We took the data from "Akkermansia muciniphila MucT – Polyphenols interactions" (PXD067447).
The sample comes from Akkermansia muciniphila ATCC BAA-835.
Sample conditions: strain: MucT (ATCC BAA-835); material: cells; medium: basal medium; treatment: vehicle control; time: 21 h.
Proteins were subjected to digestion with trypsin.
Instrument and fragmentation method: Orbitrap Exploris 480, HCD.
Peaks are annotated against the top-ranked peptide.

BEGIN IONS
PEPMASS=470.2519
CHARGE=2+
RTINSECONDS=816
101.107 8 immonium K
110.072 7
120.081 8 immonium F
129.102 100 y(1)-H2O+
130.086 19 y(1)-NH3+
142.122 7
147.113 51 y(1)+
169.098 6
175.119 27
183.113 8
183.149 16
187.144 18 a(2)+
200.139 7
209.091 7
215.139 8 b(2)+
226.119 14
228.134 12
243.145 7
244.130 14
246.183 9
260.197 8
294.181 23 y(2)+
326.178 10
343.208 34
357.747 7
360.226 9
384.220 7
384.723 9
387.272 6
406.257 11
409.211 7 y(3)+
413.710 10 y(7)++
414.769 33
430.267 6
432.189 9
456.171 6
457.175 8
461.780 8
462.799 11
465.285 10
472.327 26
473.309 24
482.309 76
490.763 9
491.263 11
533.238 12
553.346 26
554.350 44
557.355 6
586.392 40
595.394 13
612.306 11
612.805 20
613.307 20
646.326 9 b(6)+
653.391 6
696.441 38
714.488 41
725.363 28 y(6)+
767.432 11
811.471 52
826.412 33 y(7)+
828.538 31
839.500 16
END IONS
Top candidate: ITGMKDFK
Estimated confidence: uncertain
Lower-ranked matches: LTGMKDFK (uncertain)
The sequence fits with Ile and with Leu.
Measured neutral mass: 938.489 Da
Likely interfering peptide: KDTLPPIR/2 at m/z 470.29, with y(1)+ 175.119, b(2)+ 244.130, y(4)+ 482.309, y(5)+ 595.394, y(6)+ 696.441, y(7)+ 811.471